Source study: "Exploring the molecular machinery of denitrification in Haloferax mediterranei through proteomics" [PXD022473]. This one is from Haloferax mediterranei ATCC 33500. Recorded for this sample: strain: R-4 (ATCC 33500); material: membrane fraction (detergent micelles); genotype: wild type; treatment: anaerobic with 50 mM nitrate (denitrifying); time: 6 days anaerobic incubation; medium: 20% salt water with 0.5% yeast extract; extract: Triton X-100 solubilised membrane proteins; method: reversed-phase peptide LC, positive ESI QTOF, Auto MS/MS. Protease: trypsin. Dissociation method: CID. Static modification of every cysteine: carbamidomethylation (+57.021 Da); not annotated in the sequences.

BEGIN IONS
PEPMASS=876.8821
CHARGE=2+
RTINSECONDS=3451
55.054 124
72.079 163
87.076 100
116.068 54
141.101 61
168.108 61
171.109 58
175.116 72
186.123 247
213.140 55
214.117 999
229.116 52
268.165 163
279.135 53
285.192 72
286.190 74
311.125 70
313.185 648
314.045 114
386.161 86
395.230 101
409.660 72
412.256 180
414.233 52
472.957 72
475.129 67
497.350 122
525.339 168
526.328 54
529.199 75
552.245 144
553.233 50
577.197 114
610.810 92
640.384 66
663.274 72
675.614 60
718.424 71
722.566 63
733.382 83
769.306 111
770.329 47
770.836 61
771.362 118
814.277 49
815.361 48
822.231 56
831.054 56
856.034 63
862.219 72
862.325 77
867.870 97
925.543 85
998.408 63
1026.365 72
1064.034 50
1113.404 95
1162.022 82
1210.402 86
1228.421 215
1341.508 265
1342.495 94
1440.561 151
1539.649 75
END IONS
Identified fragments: 175.116 is y1; 552.245 is y4; 1026.365 is y8; 1113.404 is y9; 1228.421 is y10; 1341.508 is y11; 1440.561 is y12; 1539.649 is y13; 770.329 is y13^2; 214.117 is b2; 313.185 is b3; 412.256 is b4; 525.339 is b5; 1210.402 is y10-H2O; 395.230 is b4-NH3; 186.123 is a2; 285.192 is a3; 867.870 is precursor-H2O^2; 475.129 is internal-DEDD; 72.079 is V immonium; 770.836 is y13^2 iso1
Best match: NVVVLDSDEDDFDDR, near certain, 99%
Mods: none | Monoisotopic mass: 1751.7486 Da | Mass error: +0.6 ppm | Explained intensity: 55% | Residues whose order the peaks leave open: N1-V2, D8-D11, F12-D14